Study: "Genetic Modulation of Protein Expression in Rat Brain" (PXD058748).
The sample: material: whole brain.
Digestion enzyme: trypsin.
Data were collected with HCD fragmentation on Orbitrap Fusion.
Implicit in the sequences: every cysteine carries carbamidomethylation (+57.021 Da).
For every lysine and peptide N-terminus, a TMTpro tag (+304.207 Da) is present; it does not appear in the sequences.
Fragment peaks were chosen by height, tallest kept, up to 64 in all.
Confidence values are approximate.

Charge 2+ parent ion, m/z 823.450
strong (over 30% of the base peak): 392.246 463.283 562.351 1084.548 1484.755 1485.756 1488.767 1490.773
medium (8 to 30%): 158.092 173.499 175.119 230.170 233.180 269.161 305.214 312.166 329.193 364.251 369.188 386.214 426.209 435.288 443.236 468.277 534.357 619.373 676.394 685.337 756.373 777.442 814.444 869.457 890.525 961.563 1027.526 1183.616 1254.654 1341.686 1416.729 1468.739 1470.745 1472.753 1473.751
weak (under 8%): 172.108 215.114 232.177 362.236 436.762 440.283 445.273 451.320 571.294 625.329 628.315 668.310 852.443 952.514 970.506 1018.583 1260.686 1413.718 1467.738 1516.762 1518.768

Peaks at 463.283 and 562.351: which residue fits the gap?
Observed difference: 99.068. Matching residue: valine (V). Residue mass: 99.068.

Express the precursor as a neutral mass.
1644.885 Da, where the mass equals 2 times (m/z − 1.00728).

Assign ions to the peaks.
158.092: y1-NH3 | 175.119: y1 | 215.114: y2-NH3 | 305.214: cleaved tag | 312.166: y3-NH3 | 329.193: y3 | 364.251: a1 | 369.188: y4-NH3 | 386.214: y4 | 392.246: b1 | 426.209: y5-NH3 | 435.288: a2 | 443.236: y5 | 445.273: b2-H2O | 463.283: b2 | 534.357: a3 | 562.351: b3 | 571.294: y6 | 619.373: b4 | 628.315: y7 | 668.310: y8-NH3 | 676.394: b5 | 685.337: y8 | 756.373: y9 | 777.442: b6 | 814.444: parent-H2O 2+ | 869.457: y10 | 890.525: b7 | 961.563: b8 | 970.506: y11 | 1018.583: b9 | 1027.526: y12 | 1084.548: y13 | 1183.616: y14 | 1254.654: y15 | 1260.686: b12

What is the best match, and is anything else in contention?
SAVGGTLAGGQGGPGR, 99%